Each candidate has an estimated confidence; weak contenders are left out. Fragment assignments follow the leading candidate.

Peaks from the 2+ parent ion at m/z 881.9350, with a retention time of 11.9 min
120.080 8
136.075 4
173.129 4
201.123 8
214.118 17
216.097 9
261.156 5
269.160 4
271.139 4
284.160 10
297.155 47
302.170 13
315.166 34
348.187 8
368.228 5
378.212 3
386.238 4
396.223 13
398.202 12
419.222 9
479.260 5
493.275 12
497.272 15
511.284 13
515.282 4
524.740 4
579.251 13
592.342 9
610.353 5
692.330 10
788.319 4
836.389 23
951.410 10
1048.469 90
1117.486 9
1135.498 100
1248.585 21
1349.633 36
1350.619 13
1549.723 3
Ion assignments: internal-TV-CO at 173.13, internal-TV at 201.12, b2 at 214.12, internal-NT at 216.10, y3 at 261.16, internal-TVT-H2O at 284.16, b3-H2O at 297.16, internal-TVT at 302.17, b3 at 315.17, y4 at 348.19, b4-H2O at 396.22, y5 at 419.22, b5-H2O at 497.27, b5 at 515.28, y11++ at 524.74, y6 at 579.25, b6-H2O at 610.35, y7 at 692.33, y9 at 836.39, y10 at 951.41, y11 at 1048.47, y12-H2O at 1117.49, y12 at 1135.50, y13 at 1248.59, y14 at 1349.63
Call: VNTVTISPDGSLC[Carbamidomethyl]ASGGK [0.99]
Monoisotopic mass: 1761.8567 Da
Mass error: -0.7 ppm
Explained intensity: 83%
Backbone bonds with an ion: 13 of 17
Protein match: Small ribosomal subunit protein RACK1 (gpbB, P46800)
Position in protein: 201-218
Species: Dictyostelium discoideum
Measured neutral mass: 1761.855 Da
Residues the ladder does not order: V1-N2, G10-S11, G16-K18

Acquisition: The study covers Dictyostelium discoideum and Salmonella enterica subsp. enterica serovar Typhimurium str. 14028S. Vacuole-enriched fractions run on NuPAGE 4-12% gel, each lane cut into 10 slices, reduced, alkylated, in-gel trypsin digestion, C18 desalting; nano-LC (EASY-nLC 1000, 15 cm C18, 30 min gradient) on Q Exactive Plus, DDA top-10 HCD. Digestion protease: trypsin. The peptide ions were fragmented by HCD.